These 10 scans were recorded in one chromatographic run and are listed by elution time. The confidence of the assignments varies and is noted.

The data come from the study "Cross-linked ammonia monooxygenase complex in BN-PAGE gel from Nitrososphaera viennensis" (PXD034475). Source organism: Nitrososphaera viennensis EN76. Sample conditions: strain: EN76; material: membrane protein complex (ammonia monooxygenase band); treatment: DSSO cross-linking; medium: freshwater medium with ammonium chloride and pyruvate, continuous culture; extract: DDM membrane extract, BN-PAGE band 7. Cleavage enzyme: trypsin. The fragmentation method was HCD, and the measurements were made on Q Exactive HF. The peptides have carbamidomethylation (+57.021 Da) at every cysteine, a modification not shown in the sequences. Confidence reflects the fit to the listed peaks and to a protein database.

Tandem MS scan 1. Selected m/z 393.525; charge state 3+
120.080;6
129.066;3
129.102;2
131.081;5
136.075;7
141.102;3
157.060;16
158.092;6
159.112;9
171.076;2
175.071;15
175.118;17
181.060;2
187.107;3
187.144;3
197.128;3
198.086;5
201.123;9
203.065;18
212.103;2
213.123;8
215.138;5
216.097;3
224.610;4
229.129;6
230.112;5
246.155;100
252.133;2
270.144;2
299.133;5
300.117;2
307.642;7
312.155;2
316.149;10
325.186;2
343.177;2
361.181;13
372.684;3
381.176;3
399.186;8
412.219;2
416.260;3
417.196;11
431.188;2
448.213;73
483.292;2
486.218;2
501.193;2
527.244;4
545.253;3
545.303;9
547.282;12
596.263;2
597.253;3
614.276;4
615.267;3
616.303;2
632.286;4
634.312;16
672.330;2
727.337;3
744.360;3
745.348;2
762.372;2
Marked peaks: 175.118 y1 | 246.155 y2 | 361.181 y3 | 448.213 y4 | 224.610 y4++ | 547.282 y5 | 634.312 y6 | 762.372 y7 | 203.065 b2 | 316.149 b3 | 417.196 b4 | 545.253 b5 | 632.286 b6 | 158.092 y1-NH3 | 229.129 y2-NH3 | 431.188 y4-NH3 | 216.097 y4-NH3++ | 616.303 y6-H2O | 744.360 y7-H2O | 745.348 y7-NH3 | 372.684 y7-H2O++ | 399.186 b4-H2O | 527.244 b5-H2O | 614.276 b6-H2O | 175.071 a2 | 159.112 internal SV-CO | 187.107 internal SV | 187.144 internal LT-CO | 197.128 internal LT-H2O | 212.103 internal TQ-H2O | 215.138 internal LT | 230.112 internal TQ
Peptide call: SDLTQSVSDAR, confident, 99%
PTMs: none; Theoretical neutral mass: 1177.5575 Da; Explained intensity: 75%; Source protein: Uncharacterized protein (NVIE_016730, A0A060HR06); Order not shown by the fragments: S1-D2

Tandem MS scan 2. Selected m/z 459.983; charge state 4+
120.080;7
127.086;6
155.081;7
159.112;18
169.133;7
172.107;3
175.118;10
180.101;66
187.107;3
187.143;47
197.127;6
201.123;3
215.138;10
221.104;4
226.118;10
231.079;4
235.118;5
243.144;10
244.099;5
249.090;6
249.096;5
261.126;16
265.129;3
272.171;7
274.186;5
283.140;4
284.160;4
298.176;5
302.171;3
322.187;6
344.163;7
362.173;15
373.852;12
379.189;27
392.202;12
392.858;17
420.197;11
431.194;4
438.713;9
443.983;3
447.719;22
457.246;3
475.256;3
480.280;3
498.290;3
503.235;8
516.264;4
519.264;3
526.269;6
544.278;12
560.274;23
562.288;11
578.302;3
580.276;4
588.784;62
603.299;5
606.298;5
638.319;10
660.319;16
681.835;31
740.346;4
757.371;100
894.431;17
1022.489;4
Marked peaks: 175.118 y1 | 322.187 y2 | 516.264 y4 | 603.299 y5 | 660.319 y6 | 757.371 y7 | 379.189 y7++ | 894.431 y8 | 447.719 y8++ | 1022.489 y9 | 560.274 y10++ | 373.852 y10+++ | 588.784 y11++ | 392.858 y11+++ | 638.319 y12++ | 681.835 y13++ | 526.269 y15+++ | 261.126 b2 | 362.173 b3 | 475.256 b4 | 562.288 b5 | 740.346 y7-NH3 | 438.713 y8-H2O++ | 503.235 y9-NH3++ | 580.276 y11-NH3++ | 197.127 b2-CH4SO | 298.176 b3-CH4SO | 344.163 b3-H2O | 457.246 b4-H2O | 498.290 b5-CH4SO | 544.278 b5-H2O | 443.983 precursor-CH4SO++++ | 127.086 internal GP-CO | 155.081 internal GP | 159.112 internal SV-CO | 187.107 internal SV | 187.143 internal TL-CO | 201.123 internal LS | 215.138 internal TL | 226.118 internal PQ | 231.079 internal M[+15.9949]T-H2O | 235.118 internal HP | 249.090 internal M[+15.9949]T | 283.140 internal GPQ | 284.160 internal TLS-H2O | 302.171 internal TLS | 420.197 internal GPQH | 120.080 Imm-F
Peptide call: LM[+15.9949]TLSVGPQHPGSGHFR, confident, 99%
PTMs: oxidation on M2; Theoretical neutral mass: 1835.9101 Da; Explained intensity: 81%; Source protein: NADH-quinone oxidoreductase subunit D (nuoD, A0A060HPD0); Order not shown by the fragments: L1-M2, G14-H15

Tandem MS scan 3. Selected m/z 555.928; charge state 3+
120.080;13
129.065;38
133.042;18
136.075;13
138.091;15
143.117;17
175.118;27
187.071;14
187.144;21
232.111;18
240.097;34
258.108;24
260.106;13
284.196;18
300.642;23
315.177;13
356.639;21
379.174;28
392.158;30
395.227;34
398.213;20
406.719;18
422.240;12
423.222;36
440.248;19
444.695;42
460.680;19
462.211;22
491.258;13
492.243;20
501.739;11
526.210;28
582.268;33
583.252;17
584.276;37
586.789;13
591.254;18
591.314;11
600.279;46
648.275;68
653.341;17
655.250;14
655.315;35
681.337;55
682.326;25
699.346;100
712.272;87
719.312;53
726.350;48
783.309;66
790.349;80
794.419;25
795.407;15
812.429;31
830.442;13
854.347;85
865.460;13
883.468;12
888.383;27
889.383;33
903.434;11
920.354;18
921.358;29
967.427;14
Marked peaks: 175.118 y1 | 379.174 y3 | 526.210 y4 | 655.250 y5 | 712.272 y6 | 356.639 y6++ | 783.309 y7 | 392.158 y7++ | 854.347 y8 | 967.427 y9 | 440.248 b4 | 600.279 b5 | 699.346 b6 | 812.429 b7 | 883.468 b8 | 315.177 y3-CH4SO | 462.211 y4-CH4SO | 591.254 y5-CH4SO | 648.275 y6-CH4SO | 719.312 y7-CH4SO | 790.349 y8-CH4SO | 903.434 y9-CH4SO | 422.240 b4-H2O | 423.222 b4-NH3 | 582.268 b5-H2O | 583.252 b5-NH3 | 681.337 b6-H2O | 682.326 b6-NH3 | 794.419 b7-H2O | 795.407 b7-NH3 | 865.460 b8-H2O | 129.065 internal AG | 187.071 internal GE | 232.111 internal CV-CO | 240.097 internal AGE-H2O | 258.108 internal AGE | 260.106 internal CV | 284.196 internal VIA | 133.042 Imm-C(cam)
Peptide call: QPTICVIAAGEM[+15.9949]GM[+15.9949]R, confident, 99%
PTMs: oxidation on M12 and oxidation on M14; Theoretical neutral mass: 1664.7684 Da; Explained intensity: 70%; Source protein: Large ribosomal subunit protein uL1 (rpl1p, A0A060HL59); Order not shown by the fragments: Q1-I4, G13-M14

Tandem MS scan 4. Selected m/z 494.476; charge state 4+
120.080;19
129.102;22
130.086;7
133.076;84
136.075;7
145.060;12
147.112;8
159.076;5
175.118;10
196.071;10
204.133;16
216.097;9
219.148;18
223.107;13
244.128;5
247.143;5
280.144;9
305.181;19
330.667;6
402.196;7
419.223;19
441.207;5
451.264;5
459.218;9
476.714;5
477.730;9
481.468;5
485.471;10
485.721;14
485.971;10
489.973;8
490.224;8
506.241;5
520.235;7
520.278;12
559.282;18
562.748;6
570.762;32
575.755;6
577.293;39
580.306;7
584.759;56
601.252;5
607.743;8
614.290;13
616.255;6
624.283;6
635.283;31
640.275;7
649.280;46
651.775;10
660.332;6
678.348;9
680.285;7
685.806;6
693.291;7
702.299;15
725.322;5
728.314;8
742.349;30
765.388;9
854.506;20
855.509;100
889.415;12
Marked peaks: no assignments
Peptide call: unassigned

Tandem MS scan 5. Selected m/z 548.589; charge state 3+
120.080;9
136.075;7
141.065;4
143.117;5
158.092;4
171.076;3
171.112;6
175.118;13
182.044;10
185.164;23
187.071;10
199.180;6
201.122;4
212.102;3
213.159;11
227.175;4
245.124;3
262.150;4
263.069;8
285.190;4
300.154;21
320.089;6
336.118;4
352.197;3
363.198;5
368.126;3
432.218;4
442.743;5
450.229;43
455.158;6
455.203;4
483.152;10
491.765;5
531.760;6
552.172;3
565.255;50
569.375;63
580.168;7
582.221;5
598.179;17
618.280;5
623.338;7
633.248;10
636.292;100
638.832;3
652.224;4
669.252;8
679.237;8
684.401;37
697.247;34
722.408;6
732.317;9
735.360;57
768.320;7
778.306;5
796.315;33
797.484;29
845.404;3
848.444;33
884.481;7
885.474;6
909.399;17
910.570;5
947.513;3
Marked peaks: 175.118 y1 | 262.150 y2 | 363.198 y3 | 450.229 y4 | 565.255 y5 | 636.292 y6 | 735.360 y7 | 848.444 y8 | 947.513 y9 | 263.069 b2 | 320.089 b3 | 483.152 b4 | 598.179 b5 | 697.247 b6 | 796.315 b7 | 909.399 b8 | 158.092 y1-NH3 | 245.124 y2-NH3 | 432.218 y4-H2O | 618.280 y6-H2O | 580.168 b5-H2O | 633.248 b6-CH4SO | 679.237 b6-H2O | 732.317 b7-CH4SO | 778.306 b7-H2O | 845.404 b8-CH4SO | 455.158 a4 | 669.252 a6 | 768.320 a7 | 143.117 internal VA-CO | 171.112 internal VA | 185.164 internal VL-CO | 187.071 internal AD | 213.159 internal VL | 336.118 internal GYD | 368.126 internal M[+15.9949]GY | 136.075 Imm-Y
Peptide call: DM[+15.9949]GYDVVLVADSTSR, confident, 99%
PTMs: oxidation on M2; Theoretical neutral mass: 1642.7509 Da; Explained intensity: 69%; Source protein: A-type ATP synthase subunit A (atpA, A0A060HN08); Order not shown by the fragments: D1-M2

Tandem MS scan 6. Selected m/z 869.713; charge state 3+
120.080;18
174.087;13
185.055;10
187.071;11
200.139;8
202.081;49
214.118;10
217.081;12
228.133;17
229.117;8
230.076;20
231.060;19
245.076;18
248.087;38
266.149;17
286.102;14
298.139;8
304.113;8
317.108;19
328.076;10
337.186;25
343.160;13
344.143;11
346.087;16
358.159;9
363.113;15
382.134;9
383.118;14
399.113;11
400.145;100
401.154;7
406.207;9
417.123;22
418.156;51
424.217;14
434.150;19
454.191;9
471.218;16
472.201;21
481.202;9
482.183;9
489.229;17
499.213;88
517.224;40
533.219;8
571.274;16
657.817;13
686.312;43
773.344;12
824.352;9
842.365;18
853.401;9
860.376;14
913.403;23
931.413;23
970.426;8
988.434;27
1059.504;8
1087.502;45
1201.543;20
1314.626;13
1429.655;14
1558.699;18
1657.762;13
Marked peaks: 248.087 y2 | 363.113 y3 | 434.150 y4 | 533.219 y5 | 202.081 b2 | 317.108 b3 | 418.156 b4 | 517.224 b5 | 853.401 b9 | 1087.502 b11 | 230.076 y2-H2O | 231.060 y2-NH3 | 346.087 y3-NH3 | 417.123 y4-NH3 | 185.055 b2-NH3 | 400.145 b4-H2O | 499.213 b5-H2O | 174.087 a2 | 489.229 a5 | 1059.504 a11 | 187.071 internal AD | 200.139 internal NL-CO | 214.118 internal VN | 217.081 internal DT | 228.133 internal NL | 229.117 internal LD | 245.076 internal DE | 266.149 internal PPA | 286.102 internal SDT-H2O | 304.113 internal SDT | 337.186 internal PPAA | 343.160 internal NLD | 344.143 internal DEV | 358.159 internal LDE | 424.217 internal PPAAS | 472.201 internal NLDE | 120.080 Imm-F
Peptide call: NSDTVPPAASFDSSAGVNLDEVADND, probable, 90%
PTMs: none; Theoretical neutral mass: 2606.1256 Da; Explained intensity: 68%; Source protein: Putative mechanosensitive ion channel MscS (mscS, A0A060HKT3); Order not shown by the fragments: N1-S2, P6-A9, S10-F11, D12-E21, N25-D26

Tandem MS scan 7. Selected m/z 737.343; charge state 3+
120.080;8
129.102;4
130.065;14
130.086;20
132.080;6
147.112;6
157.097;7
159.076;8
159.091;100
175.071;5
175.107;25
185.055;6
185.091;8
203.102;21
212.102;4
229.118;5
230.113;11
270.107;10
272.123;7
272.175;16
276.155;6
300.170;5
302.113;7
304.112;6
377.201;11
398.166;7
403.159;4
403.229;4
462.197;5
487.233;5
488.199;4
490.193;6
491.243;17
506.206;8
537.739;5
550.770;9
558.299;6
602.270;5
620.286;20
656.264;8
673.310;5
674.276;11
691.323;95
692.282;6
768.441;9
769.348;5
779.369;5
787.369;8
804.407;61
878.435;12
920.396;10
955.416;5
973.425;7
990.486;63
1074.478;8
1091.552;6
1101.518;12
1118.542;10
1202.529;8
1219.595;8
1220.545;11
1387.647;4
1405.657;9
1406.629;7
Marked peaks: 147.112 y1 | 276.155 y2 | 377.201 y3 | 491.243 y4 | 620.286 y5 | 691.323 y6 | 804.407 y7 | 990.486 y8 | 1118.542 y9 | 1219.595 y10 | 1405.657 y12 | 203.102 b2 | 506.206 b5 | 692.282 b6 | 920.396 b8 | 1220.545 b11 | 1406.629 b12 | 129.102 y1-H2O | 130.086 y1-NH3 | 602.270 y5-H2O | 673.310 y6-H2O | 487.233 y8-NH3++ | 1101.518 y9-NH3 | 550.770 y9-H2O++ | 1387.647 y12-H2O | 185.091 b2-H2O | 272.123 b3-H2O | 488.199 b5-H2O | 674.276 b6-H2O | 973.425 b9-H2O | 1074.478 b10-H2O | 1202.529 b11-H2O | 175.107 a2 | 212.102 internal TQ-H2O | 229.118 internal ID | 230.113 internal TQ | 272.175 internal WI-CO | 300.170 internal WI | 302.113 internal DW | 304.112 internal STD | 403.159 internal TDW | 490.193 internal STDW | 159.091 Imm-W
Peptide call: TTSTDWIDATQWIAENTEK, confident, 99%
PTMs: none; Theoretical neutral mass: 2209.0175 Da; Explained intensity: 82%; Source protein: dolichyl-phosphooligosaccharide-protein glycotransferase (NVIE_025270, A0A060HUN4); Order not shown by the fragments: S3-D5

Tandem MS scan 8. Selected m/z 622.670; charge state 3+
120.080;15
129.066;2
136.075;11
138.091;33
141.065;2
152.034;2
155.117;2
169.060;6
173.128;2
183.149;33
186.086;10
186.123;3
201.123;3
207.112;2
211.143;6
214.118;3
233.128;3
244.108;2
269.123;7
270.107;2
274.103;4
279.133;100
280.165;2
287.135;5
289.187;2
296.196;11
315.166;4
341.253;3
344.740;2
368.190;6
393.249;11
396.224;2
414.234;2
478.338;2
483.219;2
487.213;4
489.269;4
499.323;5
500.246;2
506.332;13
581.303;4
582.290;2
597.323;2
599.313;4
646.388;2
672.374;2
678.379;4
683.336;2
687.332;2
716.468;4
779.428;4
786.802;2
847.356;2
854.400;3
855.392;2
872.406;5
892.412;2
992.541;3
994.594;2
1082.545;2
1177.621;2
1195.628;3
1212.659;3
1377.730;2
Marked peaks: no assignments
Peptide call: unidentified

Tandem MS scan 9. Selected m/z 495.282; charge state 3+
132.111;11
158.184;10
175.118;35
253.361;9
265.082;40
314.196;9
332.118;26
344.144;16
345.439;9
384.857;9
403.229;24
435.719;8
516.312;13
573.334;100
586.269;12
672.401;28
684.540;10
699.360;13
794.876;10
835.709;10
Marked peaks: 175.118 y1 | 403.229 y3 | 516.312 y4 | 573.334 y5 | 672.401 y6 | 699.360 b6 | 344.144 internal DEV
Peptide call: IDEVLELVGLLDR, confident, 99%
PTMs: none; Theoretical neutral mass: 1482.8294 Da; Explained intensity: 57%; Source protein: ABC efflux transporter, ATP-binding protein, Drug Exporter-1 (DrugE1) Family (NVIE_025090, A0A060HMQ6); Order not shown by the fragments: I1-E6, L11-D12

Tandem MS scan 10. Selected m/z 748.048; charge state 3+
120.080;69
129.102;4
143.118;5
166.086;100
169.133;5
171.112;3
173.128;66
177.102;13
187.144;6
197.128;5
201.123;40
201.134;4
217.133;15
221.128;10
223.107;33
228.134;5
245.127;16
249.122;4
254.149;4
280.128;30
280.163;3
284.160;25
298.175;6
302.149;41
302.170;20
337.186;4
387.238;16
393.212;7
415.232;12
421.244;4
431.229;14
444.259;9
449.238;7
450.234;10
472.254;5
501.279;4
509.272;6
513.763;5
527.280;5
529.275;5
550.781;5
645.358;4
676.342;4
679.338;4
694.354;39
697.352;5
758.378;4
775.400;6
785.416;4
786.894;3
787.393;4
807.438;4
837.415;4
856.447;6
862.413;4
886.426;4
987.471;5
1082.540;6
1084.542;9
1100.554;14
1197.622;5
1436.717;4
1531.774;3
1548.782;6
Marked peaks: 694.354 y6 | 807.438 y7 | 302.170 b3 | 449.238 b4 | 1548.782 b13 | 676.342 y6-H2O | 284.160 b3-H2O | 431.229 b4-H2O | 1531.774 b13-NH3 | 421.244 a4 | 228.134 internal LGG | 120.080 Imm-F
Peptide call: TSLFRLRM[+15.9949]EGNNIEYLGGR, possible, 60%